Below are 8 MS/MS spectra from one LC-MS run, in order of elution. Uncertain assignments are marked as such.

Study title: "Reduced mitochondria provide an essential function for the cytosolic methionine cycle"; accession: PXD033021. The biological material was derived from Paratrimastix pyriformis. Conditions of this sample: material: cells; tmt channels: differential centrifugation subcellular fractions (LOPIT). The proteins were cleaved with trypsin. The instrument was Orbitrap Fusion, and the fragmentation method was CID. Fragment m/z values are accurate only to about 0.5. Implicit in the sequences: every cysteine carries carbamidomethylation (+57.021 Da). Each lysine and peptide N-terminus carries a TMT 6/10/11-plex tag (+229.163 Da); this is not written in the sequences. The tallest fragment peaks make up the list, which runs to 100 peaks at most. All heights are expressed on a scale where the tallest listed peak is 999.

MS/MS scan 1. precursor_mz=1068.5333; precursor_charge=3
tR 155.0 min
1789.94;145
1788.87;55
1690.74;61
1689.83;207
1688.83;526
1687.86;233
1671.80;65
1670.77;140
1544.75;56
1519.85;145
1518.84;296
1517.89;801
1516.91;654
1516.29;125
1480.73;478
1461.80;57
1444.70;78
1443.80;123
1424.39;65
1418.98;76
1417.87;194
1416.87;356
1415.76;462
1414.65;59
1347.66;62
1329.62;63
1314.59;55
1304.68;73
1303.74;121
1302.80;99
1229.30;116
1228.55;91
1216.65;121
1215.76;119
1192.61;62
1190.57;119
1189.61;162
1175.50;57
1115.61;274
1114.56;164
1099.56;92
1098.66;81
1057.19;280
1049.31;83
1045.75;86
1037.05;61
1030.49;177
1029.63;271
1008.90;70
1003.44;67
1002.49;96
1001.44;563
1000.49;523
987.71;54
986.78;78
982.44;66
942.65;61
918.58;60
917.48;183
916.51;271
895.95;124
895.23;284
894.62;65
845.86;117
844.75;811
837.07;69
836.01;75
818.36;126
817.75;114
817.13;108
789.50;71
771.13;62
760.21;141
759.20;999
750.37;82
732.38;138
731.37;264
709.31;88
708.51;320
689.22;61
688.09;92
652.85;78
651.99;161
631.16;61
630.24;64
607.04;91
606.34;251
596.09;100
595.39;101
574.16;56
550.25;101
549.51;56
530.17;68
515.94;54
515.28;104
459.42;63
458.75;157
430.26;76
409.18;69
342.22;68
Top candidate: DANTDAVLCILTPQDMTN(+0.98)PTATAEAIAR
Estimated probability: 75%
Next best: DANTDAVLCILTPQ(+0.98)DMTNPTATAEAIAR 20%
Positional isomers that this scan does not fully resolve.
Peak assignments, assuming the first: 342.22 y3-NH3 | 430.26 y4 | 458.75 b7²⁺ | 515.28 b8²⁺ | 595.39 b9²⁺ | 651.99 b10²⁺ | 708.51 b11²⁺ | 731.37 y7 | 732.38 y7 iso1 | 759.20 b12²⁺ | 789.50 a6 | 844.75 y16²⁺ | 895.23 y17²⁺ | 916.51 b7 | 917.48 b7 iso1 | 942.65 y18-H2O²⁺ | 1000.49 y10 | 1029.63 b8 | 1030.49 b8 iso1 | 1098.66 y11-NH3 | 1115.61 y11 | 1189.61 b9 | 1190.57 b9 iso1 | 1192.61 b20-H2O²⁺ | 1216.65 y12 | 1302.80 b10 | 1347.66 y13 | 1415.76 b11 | 1416.87 b11 iso1 | 1516.91 b12 | 1670.77 y16-NH3 | 1671.80 y16-NH3 iso1 | 1687.86 y16 | 1788.87 y17

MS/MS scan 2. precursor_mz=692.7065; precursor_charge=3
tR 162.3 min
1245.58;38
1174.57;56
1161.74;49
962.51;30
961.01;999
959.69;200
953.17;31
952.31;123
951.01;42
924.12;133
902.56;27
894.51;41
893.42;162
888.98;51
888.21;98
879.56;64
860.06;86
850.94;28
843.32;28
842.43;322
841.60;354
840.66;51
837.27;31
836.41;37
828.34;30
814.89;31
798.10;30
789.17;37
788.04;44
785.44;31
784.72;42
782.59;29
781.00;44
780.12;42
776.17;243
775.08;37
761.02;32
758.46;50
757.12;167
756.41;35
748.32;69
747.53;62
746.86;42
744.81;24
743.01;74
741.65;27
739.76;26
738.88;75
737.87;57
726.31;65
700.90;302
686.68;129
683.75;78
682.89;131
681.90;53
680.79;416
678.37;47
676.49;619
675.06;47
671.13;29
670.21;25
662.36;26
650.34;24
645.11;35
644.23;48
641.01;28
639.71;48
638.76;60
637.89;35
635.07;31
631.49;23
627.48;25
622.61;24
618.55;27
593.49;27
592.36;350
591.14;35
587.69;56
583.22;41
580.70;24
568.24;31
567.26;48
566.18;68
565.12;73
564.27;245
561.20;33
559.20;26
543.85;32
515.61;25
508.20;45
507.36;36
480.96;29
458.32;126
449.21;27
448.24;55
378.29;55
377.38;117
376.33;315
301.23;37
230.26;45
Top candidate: AFLDLLGSDLSEGMK with a sodium ion in place of a proton (+21.982 Da) (unlocalised)
Estimated probability: 90%
Peak assignments: 301.23 b1 | 376.33 y1 | 448.24 b2 | 507.36 y2 | 564.27 y3 | 565.12 y3 iso1 | 592.36 b9²⁺ | 676.49 b4 | 686.68 parent-H2O³⁺ | 700.90 y11²⁺ | 757.12 b12²⁺ | 888.21 y14²⁺ | 893.42 y6 | 894.51 y6 iso1 | 902.56 b6 | 959.69 b7 | 1174.57 y9

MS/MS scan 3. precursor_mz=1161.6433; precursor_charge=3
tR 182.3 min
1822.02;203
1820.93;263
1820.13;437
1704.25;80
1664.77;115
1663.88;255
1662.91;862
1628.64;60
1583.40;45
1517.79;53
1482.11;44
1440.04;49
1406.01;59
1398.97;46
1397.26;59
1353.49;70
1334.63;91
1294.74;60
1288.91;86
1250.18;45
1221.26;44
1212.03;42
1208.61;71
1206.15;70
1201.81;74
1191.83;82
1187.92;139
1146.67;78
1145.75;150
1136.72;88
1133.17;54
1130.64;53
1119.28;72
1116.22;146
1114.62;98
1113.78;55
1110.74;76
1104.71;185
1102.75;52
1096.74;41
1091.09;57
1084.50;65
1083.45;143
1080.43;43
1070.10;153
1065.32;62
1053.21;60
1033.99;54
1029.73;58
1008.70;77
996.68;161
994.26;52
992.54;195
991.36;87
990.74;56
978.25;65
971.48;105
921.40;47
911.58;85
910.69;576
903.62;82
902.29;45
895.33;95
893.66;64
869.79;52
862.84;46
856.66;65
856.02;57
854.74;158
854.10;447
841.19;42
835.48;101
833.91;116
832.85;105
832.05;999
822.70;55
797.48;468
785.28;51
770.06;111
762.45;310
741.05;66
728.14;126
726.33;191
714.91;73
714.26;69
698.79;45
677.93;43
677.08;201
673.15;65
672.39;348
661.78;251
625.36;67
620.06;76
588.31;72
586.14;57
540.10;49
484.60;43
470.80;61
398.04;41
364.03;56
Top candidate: SPTAQPALDELVAALLPPAPSAANTAIPSLAER via the M+1 peak
Estimated probability: 90%
Peak assignments: 672.39 y6 | 677.08 b11²⁺ | 797.48 b14²⁺ | 832.05 y17²⁺ | 854.10 b15²⁺ | 856.66 y8 | 910.69 b16²⁺ | 971.48 y20-H2O²⁺ | 1110.74 b9 | 1206.15 b23²⁺ | 1334.63 b11-H2O | 1406.01 b27²⁺ | 1583.40 y32²⁺ | 1662.91 y17 | 1663.88 y17 iso1 | 1820.13 b16 | 1820.93 b16 iso1

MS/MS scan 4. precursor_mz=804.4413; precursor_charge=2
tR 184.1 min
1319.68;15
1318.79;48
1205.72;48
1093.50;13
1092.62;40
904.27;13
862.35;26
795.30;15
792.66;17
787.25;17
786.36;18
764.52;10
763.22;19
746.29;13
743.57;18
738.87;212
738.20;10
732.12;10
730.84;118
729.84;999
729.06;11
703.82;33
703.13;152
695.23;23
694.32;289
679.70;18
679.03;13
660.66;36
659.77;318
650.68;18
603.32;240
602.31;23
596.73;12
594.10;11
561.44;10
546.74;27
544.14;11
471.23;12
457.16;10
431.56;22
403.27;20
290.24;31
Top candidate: AAVYEVDDLLSAL
Estimated probability: 90%
Peak assignments: 290.24 y3 | 403.27 y4 | 1092.62 b8 | 1093.50 b8 iso1 | 1205.72 b9 | 1318.79 b10 | 1319.68 b10 iso1

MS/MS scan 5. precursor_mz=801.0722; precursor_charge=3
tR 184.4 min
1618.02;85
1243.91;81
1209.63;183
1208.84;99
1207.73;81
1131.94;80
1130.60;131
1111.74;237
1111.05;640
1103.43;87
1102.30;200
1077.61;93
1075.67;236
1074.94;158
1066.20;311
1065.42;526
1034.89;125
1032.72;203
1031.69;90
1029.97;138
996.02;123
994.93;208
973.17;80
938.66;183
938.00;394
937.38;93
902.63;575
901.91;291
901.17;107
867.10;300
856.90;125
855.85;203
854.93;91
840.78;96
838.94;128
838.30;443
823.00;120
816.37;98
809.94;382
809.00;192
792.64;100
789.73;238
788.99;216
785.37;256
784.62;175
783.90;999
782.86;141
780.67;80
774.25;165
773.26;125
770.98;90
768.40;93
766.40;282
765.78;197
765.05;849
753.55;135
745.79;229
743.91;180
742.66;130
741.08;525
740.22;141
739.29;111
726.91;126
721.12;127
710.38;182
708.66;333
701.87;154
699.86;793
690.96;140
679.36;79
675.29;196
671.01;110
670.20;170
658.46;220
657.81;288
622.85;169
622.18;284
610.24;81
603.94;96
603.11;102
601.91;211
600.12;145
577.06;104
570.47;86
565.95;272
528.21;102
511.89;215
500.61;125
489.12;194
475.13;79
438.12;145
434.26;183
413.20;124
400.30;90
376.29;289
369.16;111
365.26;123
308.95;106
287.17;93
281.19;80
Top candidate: VLEVSPYIIATMAGGAADCAY
Estimated probability: 90%
Peak assignments: 413.20 y3 | 528.21 y4 | 657.81 b10²⁺ | 670.20 y6 | 708.66 b11²⁺ | 765.05 b12-H2O²⁺ | 774.25 b12²⁺ | 809.94 b13²⁺ | 838.30 b14²⁺ | 901.91 b16²⁺ | 938.00 b17²⁺ | 994.93 b18²⁺ | 1111.05 b20²⁺ | 1130.60 b8 | 1243.91 b9 | 1618.02 b13

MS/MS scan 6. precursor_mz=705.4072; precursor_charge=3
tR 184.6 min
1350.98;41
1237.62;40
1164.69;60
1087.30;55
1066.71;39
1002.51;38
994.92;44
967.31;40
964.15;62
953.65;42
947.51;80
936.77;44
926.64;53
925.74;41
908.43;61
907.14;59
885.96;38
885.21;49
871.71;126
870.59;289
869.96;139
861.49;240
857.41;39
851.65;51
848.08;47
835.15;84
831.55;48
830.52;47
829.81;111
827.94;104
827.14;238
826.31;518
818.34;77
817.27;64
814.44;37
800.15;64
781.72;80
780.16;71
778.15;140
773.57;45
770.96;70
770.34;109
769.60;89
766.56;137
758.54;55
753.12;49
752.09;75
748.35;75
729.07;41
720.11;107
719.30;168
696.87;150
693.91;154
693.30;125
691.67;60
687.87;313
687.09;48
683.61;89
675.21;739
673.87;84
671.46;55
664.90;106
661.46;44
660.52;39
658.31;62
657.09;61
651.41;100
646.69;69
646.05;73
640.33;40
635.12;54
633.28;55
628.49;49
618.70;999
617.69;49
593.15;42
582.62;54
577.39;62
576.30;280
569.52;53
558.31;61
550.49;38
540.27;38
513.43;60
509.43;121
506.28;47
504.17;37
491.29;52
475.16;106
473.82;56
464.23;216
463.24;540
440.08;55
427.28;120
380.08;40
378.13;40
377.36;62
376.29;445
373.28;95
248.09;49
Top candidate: FNAAAIEAFALW(+3.99)LSK
Estimated probability: 90%
Peak assignments: 376.29 y1 | 463.24 y2 | 464.23 y2 iso1 | 491.29 b2 | 509.43 b8²⁺ | 576.30 y3 | 577.39 y3 iso1 | 618.70 b10²⁺ | 633.28 b4 | 675.21 b11²⁺ | 696.87 y10-H2O²⁺ | 766.56 y4 | 770.34 b12²⁺ | 826.31 b13²⁺ | 869.96 b14²⁺ or y14²⁺ | 1164.69 b9

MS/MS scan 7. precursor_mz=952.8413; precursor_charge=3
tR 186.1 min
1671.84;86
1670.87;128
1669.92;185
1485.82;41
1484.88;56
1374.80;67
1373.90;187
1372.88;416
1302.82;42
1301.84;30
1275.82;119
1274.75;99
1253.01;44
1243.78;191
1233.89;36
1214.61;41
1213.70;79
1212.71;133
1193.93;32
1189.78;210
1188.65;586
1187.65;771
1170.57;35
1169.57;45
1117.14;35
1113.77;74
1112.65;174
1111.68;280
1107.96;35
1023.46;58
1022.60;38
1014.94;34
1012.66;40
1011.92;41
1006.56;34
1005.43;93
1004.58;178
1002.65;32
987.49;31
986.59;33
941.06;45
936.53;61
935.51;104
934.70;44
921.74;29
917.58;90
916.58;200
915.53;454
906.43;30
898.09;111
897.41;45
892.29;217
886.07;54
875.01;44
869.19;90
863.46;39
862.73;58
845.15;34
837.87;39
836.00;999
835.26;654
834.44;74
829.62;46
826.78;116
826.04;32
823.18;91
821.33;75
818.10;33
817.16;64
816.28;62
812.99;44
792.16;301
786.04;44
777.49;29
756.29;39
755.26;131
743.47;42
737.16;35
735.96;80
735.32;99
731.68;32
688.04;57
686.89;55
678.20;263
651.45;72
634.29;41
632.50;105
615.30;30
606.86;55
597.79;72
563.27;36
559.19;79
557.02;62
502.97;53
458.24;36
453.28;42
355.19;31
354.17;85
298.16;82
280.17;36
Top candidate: VWLDTAPVTCPLSPPSAPIATVTSF
Estimated probability: 99%
Peak assignments: 354.17 y3 | 453.28 y4 | 743.47 b4 | 792.16 b12²⁺ | 875.01 b14-H2O²⁺ | 906.43 y9 | 915.53 b6 | 916.58 b6 iso1 | 1012.66 b7 | 1111.68 b8 | 1112.65 b8 iso1 | 1187.65 y12 | 1188.65 y12 iso1 | 1212.71 b9 | 1213.70 b9 iso1 | 1274.75 y13 | 1302.82 b23²⁺ | 1372.88 b10 | 1373.90 b10 iso1 | 1484.88 y15 | 1485.82 y15 iso1 | 1669.92 b13 | 1670.87 b13 iso1

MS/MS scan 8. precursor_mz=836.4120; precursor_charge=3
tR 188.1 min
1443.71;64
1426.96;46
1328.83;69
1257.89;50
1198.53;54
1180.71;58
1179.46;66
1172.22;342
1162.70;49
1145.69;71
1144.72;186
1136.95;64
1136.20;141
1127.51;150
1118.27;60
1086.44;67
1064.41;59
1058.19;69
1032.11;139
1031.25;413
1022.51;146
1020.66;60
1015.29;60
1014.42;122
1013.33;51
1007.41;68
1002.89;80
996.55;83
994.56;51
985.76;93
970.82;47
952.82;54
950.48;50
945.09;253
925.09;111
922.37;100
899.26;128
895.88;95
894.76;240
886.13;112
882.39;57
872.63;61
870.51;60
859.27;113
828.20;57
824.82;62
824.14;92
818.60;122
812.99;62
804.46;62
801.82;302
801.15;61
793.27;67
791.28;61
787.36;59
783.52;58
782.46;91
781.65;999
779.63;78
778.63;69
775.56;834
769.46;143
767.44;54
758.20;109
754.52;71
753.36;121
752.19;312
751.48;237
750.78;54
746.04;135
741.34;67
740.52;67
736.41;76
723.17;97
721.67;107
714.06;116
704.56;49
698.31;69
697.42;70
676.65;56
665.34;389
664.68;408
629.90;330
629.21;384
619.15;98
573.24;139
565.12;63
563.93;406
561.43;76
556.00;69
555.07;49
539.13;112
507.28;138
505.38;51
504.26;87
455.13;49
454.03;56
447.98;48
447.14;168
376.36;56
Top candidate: WSYTYTLLADGTDATDGPLAF
Estimated probability: 90%
Peak assignments: 447.14 y4 | 447.98 y4 iso1 | 504.26 y5 | 619.15 y6 | 629.21 b8²⁺ | 767.44 b4 | 791.28 y8 | 801.82 b12²⁺ | 859.27 b13²⁺ | 894.76 b14²⁺ | 945.09 b15²⁺ | 1007.41 y10 | 1031.25 b17²⁺ or b6 | 1064.41 y11 | 1136.20 b19²⁺ | 1144.72 b7 | 1145.69 b7 iso1 | 1179.46 y12 | 1443.71 b10